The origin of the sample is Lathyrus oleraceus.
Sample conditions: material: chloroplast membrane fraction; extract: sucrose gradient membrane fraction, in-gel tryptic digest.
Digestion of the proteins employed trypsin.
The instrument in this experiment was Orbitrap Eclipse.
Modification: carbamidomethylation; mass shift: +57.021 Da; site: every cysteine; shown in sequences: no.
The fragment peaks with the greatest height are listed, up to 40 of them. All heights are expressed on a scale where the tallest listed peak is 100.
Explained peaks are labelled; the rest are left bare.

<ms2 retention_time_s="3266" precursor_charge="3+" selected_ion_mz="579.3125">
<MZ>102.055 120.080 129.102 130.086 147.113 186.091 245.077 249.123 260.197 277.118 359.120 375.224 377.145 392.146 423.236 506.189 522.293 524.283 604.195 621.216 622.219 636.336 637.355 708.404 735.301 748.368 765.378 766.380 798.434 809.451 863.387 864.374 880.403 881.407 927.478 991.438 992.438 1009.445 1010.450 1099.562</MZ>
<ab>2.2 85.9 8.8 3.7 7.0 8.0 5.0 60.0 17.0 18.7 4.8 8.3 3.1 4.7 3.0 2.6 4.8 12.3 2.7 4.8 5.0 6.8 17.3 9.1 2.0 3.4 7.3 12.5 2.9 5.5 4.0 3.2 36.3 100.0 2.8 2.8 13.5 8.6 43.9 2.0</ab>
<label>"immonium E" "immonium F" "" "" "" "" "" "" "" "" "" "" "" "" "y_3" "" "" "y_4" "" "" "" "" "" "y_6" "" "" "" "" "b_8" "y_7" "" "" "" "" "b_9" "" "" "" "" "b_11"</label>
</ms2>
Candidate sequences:
#1 IAKPTTADETALTTFR - fairly confident
Formula: C76H126N20O26
Monoisotopic mass: 1734.9152 Da
Precursor mass error: +0.3 ppm
Matched intensity: 23%
Taxon: Pisum sativum
Neutral mass: 1734.916 Da
Residues the ladder does not order: I1-D8, T14-R16
Likely also present: FEDENFDLK (2+, m/z 578.76): y_1 = 147.11, y_2 = 260.20, b_2 = 277.12, y_3 = 375.22, b_3 = 392.15, y_4 = 522.29, y_5 = 636.34, y_6 = 765.38, y_7 = 880.40, y_8 = 1009.45